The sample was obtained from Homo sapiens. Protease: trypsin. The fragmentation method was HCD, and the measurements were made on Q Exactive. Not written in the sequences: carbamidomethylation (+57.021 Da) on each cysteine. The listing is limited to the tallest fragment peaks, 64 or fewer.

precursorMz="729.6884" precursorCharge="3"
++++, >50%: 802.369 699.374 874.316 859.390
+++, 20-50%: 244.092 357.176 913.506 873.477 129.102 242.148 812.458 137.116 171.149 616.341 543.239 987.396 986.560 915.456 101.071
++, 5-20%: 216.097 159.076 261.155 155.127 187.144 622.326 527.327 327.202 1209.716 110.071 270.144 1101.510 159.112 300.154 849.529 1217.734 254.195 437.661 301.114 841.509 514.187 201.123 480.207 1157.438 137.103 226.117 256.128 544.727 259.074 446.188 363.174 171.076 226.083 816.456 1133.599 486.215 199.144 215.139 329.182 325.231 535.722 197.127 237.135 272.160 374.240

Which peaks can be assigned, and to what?
155.127 [y1] | 254.195 [y2] | 325.231 [y3] | 527.327 [y5] | 699.374 [y7] | 812.458 [y8] | 913.506 [y9] | 514.187 [b5] | 301.114 [b6²⁺] | 874.316 [b9] | 437.661 [b9²⁺] | 987.396 [b10] | 544.727 [b11²⁺] | 137.116 [y1-H2O] | 244.092 [b3-H2O] | 535.722 [b11-H2O²⁺] | 272.160 [internal TLG] | 110.071 [Imm-H]

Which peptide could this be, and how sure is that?
1) SSSHDSGTDITSVTLGDTTAVK(+8) (99%)